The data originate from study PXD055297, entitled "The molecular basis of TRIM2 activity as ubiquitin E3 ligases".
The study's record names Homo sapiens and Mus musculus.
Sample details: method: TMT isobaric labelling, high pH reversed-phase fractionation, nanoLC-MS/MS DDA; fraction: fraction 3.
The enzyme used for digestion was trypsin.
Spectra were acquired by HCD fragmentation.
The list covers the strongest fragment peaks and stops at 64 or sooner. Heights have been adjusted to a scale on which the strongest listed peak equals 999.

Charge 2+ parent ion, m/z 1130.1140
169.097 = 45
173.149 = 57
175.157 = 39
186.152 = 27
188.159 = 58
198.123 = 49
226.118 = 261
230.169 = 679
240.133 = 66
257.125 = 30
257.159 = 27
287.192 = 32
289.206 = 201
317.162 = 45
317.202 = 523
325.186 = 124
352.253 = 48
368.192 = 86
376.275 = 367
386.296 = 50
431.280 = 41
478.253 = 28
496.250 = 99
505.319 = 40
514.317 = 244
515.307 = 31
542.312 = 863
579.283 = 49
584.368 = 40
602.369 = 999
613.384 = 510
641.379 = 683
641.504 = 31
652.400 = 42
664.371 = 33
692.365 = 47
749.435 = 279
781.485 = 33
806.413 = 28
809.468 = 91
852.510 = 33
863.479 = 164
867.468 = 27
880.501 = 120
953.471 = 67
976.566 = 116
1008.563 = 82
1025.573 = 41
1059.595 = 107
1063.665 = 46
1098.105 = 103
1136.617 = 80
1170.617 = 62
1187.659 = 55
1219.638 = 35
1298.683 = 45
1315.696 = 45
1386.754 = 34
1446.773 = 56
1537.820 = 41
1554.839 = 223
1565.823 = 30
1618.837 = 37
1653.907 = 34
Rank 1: (+229.16)-SPQVPAAQQM(+15.99)LNFPEK(+229.16)
Confidence: 0.99
Close rivals: none found
Monoisotopic mass: 2258.2135 Da
Bonds covered: 13 of 15
Measured neutral mass: 2258.213 Da
Assigned peaks: 169.10 is int(PA) | 198.12 is int(PQ-CO) | 226.12 is int(PQ) | 230.17 is whole tag | 240.13 is int(PAA) | 257.13 is int(QQ) | 289.21 is a1 | 317.20 is b1 | 325.19 is int(PQV) | 368.19 is int(PAAQ) | 376.28 is y1 | 496.25 is int(PAAQQ) | 505.32 is y2 | 514.32 is a3 | 542.31 is b3 | 602.37 is y3 | 613.38 is a4 | 641.38 is b4 | 749.44 is y4 | 809.47 is b6 | 852.51 is a7 | 863.48 is y5 | 880.50 is b7 | 976.57 is y6 | 1008.56 is b8 | 1059.60 is y7-CH4SO | 1098.11 is p-CH4SO(2+) | 1136.62 is b9 | 1187.66 is y8-CH4SO | 1386.75 is y10-CH4SO | 1554.84 is y12-CH4SO | 1618.84 is y12 | 1653.91 is y13-CH4SO